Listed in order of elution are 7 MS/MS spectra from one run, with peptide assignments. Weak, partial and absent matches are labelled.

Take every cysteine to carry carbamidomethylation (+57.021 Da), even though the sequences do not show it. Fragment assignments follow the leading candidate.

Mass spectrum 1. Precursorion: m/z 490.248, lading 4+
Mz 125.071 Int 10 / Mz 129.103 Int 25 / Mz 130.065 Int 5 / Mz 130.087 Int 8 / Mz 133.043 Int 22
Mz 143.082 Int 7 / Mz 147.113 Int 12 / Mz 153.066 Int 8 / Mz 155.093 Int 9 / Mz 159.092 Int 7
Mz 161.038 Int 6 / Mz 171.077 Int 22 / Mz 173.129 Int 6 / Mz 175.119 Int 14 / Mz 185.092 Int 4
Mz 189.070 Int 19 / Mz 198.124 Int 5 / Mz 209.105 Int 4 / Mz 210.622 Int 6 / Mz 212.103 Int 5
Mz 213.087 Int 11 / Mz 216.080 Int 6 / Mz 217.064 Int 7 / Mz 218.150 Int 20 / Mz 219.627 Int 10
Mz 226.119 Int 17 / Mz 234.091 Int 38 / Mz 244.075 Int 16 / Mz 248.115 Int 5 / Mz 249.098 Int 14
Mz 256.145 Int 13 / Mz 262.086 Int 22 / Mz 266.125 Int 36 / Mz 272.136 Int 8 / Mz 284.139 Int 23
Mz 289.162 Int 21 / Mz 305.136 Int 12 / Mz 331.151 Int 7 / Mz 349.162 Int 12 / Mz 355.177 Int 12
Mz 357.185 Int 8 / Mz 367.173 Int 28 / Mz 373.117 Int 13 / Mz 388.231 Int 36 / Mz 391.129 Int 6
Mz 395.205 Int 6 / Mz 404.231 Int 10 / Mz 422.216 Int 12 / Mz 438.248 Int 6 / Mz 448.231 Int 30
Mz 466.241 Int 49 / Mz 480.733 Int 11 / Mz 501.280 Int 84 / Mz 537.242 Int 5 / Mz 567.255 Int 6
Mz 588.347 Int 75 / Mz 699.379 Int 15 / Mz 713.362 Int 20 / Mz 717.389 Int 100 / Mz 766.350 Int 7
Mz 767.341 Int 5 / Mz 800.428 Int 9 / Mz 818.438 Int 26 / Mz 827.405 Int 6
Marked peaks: no ion series assigned
Ranked matches: unknown
Observed mass: 1956.963 Da

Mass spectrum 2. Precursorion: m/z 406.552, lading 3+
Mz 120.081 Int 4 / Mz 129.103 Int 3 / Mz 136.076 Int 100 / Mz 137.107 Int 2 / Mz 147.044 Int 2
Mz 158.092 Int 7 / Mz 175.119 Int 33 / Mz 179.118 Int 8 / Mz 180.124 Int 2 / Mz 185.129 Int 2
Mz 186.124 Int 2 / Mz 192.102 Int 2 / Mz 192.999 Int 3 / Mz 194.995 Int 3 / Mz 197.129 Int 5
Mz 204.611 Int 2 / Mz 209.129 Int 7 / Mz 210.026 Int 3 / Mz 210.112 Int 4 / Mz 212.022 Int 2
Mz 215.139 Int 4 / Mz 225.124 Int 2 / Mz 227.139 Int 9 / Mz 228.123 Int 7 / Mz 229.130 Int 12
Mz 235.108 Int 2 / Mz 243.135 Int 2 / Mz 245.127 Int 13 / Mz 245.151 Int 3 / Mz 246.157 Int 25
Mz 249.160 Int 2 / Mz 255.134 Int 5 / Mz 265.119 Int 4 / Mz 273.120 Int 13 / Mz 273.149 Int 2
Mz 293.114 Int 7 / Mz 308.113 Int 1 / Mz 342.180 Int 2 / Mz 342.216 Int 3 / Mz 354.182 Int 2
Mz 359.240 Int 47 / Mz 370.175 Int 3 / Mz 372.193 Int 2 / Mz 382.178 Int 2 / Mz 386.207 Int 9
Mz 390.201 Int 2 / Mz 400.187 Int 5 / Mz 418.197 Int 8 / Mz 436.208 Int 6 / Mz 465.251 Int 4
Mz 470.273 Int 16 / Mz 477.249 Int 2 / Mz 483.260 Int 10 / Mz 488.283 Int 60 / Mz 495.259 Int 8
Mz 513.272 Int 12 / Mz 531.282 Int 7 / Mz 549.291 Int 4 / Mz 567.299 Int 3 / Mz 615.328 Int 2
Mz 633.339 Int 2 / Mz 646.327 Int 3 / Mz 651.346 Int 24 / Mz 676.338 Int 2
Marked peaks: no ion series assigned
Ranked matches: none found
Observed mass: 1216.634 Da

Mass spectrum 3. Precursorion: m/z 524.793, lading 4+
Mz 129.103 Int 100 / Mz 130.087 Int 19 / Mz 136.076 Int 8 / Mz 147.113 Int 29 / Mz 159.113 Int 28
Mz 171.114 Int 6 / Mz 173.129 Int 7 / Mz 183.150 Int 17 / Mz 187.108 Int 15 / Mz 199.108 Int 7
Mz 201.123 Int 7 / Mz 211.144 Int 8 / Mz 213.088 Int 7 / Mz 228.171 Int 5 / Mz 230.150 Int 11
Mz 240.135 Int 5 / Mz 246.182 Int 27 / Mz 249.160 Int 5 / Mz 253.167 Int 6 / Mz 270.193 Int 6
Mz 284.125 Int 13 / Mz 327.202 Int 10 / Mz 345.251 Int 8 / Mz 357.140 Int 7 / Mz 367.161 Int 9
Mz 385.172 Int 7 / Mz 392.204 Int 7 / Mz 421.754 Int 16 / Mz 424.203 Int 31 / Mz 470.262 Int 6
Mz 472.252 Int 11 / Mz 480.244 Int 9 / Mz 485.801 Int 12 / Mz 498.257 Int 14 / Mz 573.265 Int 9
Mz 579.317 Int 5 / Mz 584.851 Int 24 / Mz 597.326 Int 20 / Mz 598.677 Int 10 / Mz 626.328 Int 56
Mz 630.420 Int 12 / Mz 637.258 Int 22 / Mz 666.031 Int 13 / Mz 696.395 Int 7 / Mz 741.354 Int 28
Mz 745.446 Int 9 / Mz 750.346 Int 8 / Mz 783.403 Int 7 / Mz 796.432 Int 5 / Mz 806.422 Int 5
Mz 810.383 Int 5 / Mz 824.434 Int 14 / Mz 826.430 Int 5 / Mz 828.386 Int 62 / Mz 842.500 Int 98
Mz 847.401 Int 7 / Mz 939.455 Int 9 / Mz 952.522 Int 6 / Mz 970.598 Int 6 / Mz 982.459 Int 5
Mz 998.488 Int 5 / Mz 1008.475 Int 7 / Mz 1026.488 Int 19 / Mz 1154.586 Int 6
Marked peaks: no ion series assigned
Ranked matches: no reliable match
Observed mass: 2095.143 Da

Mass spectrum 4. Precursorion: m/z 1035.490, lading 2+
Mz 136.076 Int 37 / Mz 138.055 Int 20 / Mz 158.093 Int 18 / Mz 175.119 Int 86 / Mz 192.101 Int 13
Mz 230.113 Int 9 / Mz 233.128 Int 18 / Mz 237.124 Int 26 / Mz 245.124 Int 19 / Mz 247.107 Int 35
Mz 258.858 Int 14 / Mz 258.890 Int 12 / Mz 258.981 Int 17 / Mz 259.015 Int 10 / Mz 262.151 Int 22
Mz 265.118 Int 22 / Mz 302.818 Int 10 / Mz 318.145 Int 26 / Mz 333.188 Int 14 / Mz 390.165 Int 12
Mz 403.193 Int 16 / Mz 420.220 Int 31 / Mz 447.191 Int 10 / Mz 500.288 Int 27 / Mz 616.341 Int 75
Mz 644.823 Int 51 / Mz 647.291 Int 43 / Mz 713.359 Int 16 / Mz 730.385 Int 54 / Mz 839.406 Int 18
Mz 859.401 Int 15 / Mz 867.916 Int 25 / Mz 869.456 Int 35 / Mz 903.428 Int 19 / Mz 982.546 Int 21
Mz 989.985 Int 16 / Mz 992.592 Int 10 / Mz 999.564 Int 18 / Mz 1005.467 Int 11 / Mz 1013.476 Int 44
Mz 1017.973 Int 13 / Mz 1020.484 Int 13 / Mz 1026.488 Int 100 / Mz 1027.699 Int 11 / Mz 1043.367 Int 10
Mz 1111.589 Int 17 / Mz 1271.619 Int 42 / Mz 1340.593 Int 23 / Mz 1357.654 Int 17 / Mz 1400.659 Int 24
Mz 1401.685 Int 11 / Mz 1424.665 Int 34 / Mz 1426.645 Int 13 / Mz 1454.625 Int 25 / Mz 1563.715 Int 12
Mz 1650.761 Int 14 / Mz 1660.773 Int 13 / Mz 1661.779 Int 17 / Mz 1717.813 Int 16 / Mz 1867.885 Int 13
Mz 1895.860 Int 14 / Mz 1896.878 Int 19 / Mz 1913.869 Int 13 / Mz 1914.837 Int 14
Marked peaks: y1 +R = 175.12; y2 +S = 262.15; y3 +A = 333.19; y4 +S = 420.22; y6 +PV = 616.34; y7 +N = 730.39; y9 +IR = 999.56; y9^2 = 500.29; y11^2 +CE = 644.82; y14^2 +PYE = 839.41; y15^2 +G = 867.92; y16^2 +A = 903.43; b2 +YT = 265.12; b11 = 1340.59; b12 +N = 1454.63; b14 +PV = 1650.76; b17 +SAS = 1895.86; y1-NH3 = 158.09; y2-NH3 = 245.12; y4-NH3 = 403.19; y7-NH3 = 713.36; y8-NH3 = 869.46; y9-NH3 = 982.55; y10-NH3 = 1111.59; y11-NH3 = 1271.62; y12-NH3 = 1400.66; y13-NH3 = 1563.72; y14-NH3 = 1660.77; y15-NH3^2 = 859.40; b2-H2O = 247.11; b3-H2O = 318.15; a2 = 237.12; a12 = 1426.65; precursor-H2O^2 = 1026.49; internal TAG = 230.11; internal PYE = 390.17; internal GPYE = 447.19; immonium Y = 136.08; y14-NH3 M+1 = 1661.78; b17 M+1 = 1896.88
Ranked matches:
* YTAGPYECEIRNPVSASR (99%)
Observed mass: 2068.965 Da

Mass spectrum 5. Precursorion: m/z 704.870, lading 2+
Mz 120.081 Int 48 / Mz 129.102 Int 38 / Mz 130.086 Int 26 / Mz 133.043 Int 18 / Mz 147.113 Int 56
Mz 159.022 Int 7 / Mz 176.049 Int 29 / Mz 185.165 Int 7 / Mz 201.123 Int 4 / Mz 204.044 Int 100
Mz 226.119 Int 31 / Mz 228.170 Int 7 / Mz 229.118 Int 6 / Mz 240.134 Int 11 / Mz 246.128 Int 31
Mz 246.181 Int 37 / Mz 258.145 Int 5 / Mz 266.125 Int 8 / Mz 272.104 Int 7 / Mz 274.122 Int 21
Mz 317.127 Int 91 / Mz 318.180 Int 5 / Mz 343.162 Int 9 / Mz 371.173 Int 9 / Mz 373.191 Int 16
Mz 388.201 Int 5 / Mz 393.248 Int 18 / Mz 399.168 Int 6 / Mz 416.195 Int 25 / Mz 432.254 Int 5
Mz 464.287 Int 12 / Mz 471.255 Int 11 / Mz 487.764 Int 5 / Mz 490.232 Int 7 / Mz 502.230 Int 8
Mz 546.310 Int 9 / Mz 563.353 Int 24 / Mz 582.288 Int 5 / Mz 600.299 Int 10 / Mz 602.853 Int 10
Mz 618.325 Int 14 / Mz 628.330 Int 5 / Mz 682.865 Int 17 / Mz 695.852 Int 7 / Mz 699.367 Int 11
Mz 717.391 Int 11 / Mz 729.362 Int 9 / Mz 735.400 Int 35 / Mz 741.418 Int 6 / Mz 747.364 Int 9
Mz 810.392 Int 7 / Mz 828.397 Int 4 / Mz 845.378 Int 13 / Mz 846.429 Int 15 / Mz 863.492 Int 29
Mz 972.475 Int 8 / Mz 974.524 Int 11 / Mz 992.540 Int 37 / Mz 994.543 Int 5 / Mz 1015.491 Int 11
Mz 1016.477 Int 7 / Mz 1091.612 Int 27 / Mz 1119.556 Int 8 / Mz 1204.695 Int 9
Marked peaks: no ion series assigned
Ranked matches: no confident match
Observed mass: 1407.725 Da

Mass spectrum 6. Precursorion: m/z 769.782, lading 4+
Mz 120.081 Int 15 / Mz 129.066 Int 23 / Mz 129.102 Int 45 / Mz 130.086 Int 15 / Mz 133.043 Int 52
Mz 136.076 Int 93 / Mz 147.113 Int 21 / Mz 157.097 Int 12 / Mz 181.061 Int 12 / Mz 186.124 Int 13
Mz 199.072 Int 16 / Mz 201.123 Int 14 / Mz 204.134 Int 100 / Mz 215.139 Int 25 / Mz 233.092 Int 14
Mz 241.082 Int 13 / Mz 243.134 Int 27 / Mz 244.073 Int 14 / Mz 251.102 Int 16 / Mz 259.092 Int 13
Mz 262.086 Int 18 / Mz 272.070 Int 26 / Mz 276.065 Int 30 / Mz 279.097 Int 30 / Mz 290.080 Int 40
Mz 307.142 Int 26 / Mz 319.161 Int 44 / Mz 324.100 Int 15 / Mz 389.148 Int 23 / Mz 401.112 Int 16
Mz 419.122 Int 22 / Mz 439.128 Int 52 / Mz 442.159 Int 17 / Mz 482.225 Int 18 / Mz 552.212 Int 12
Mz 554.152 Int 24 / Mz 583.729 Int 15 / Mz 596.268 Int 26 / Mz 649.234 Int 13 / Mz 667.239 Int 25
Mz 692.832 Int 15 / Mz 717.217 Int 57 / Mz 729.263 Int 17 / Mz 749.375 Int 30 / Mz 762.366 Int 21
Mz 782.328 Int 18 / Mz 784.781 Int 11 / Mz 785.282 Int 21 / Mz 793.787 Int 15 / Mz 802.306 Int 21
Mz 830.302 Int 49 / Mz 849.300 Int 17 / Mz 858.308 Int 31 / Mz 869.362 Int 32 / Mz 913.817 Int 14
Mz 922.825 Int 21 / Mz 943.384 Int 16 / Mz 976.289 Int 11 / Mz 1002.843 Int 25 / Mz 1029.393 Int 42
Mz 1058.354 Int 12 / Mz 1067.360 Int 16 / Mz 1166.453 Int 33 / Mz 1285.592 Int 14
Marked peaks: y1 +K = 147.11; y2 +G = 204.13; y3 +D = 319.16; y4 +Y = 482.23; y5 +N = 596.27; y7 +GE = 782.33; y8 +S = 869.36; y9 +C = 1029.39; y10 +H = 1166.45; y10^2 = 583.73; y12^2 +CM = 729.26; y13^2 +E = 793.79; y14^2 +E = 858.31; y15^2 +E = 922.83; y16^2 +C = 1002.84; y17^2 +E = 1067.36; b2 +YD = 279.10; b3 +Y = 442.16; b5 +CD = 717.22; b6 +I = 830.30; b7 +L = 943.38; y1-H2O = 129.10; y1-NH3 = 130.09; y2-H2O = 186.12; y13-H2O^2 = 784.78; y14-H2O^2 = 849.30; y15-H2O^2 = 913.82; y17-H2O^2 = 1058.35; a2 = 251.10; a6 = 802.31; internal LE-CO = 215.14; internal EE-H2O = 241.08; internal LE = 243.13; internal EE = 259.09; internal EC-CO = 262.09; internal EC-H2O = 272.07; internal CD = 276.07; internal EC = 290.08; internal YC = 324.10; internal CDI = 389.15; internal ECE-H2O = 401.11; internal ECE = 419.12; internal DYC = 439.13; internal YCDI = 552.21; internal DYCD = 554.15; immonium C(cam) = 133.04; immonium Y = 136.08
Ranked matches:
* YDYCDILECEEECMHCSGENYDGK (99%)
Protein match: Plasminogen (PLG, P00747) | Observed mass: 3075.099 Da

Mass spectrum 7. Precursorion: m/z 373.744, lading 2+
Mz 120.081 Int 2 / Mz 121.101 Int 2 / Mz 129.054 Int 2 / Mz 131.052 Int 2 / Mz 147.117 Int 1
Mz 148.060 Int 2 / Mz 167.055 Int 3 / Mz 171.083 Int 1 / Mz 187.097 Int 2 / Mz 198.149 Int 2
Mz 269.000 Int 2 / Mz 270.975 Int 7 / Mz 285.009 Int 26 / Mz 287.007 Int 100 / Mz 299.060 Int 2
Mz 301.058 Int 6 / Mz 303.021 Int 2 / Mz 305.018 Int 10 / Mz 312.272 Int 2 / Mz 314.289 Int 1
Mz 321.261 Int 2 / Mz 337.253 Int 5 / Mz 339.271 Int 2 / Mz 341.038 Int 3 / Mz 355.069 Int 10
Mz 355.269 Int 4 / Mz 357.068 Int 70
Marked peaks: no ion series assigned
Ranked matches: unidentified
Observed mass: 745.473 Da

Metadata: The specimen is from Homo sapiens. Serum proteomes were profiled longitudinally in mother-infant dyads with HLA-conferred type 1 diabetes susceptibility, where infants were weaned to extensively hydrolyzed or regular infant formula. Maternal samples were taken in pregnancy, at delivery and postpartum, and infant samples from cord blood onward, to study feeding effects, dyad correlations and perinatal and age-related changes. Sample details: material: serum; clinical group: HLA-conferred type 1 diabetes risk; time: time of delivery. The protease used was trypsin. The peptide ions were fragmented by HCD; the mass spectrometer was Q Exactive HF.